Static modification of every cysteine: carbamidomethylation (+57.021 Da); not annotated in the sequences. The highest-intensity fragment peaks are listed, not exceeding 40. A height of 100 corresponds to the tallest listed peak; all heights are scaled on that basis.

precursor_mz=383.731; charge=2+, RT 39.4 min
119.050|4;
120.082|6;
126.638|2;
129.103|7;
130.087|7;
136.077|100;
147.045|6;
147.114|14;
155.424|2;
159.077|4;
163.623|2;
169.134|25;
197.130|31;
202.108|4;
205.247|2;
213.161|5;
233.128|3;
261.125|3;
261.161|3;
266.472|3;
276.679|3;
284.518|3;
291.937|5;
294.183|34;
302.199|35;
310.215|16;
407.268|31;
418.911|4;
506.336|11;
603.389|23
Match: YPVIFK
Certainty: very strong, 99%
PTMs: none
Molecular formula: C40H59N7O8
Monoisotopic mass: 765.4425 Da
Backbone bonds with an ion: 5 of 5
Protein: Phosphatidylinositol 3-kinase catalytic subunit type 3 (PIK3C3, Q8NEB9)
Location: 631-636
Protein's organism: Homo sapiens
Measured neutral mass: 765.447 Da
Peak labels:
119.050|4 [?];
120.082|6 [F immonium];
126.638|2 [?];
129.103|7 [y1-H2O+];
130.087|7 [y1-NH3+];
136.077|100 [Y immonium];
147.045|6 [?];
147.114|14 [y1+];
155.424|2 [?];
159.077|4 [?];
163.623|2 [?];
169.134|25 [internal-PV-CO];
197.130|31 [internal-PV];
202.108|4 [?];
205.247|2 [?];
213.161|5 [internal-VI];
233.128|3 [a2+];
261.125|3 [b2+];
261.161|3 [internal-IF];
266.472|3 [?];
276.679|3 [?];
284.518|3 [?];
291.937|5 [?];
294.183|34 [y2+];
302.199|35 [y5++];
310.215|16 [internal-PVI];
407.268|31 [y3+];
418.911|4 [?];
506.336|11 [y4+];
603.389|23 [y5+]

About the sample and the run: The sample under study is from Homo sapiens. Digestion enzyme: trypsin. Peptide fragmentation: HCD.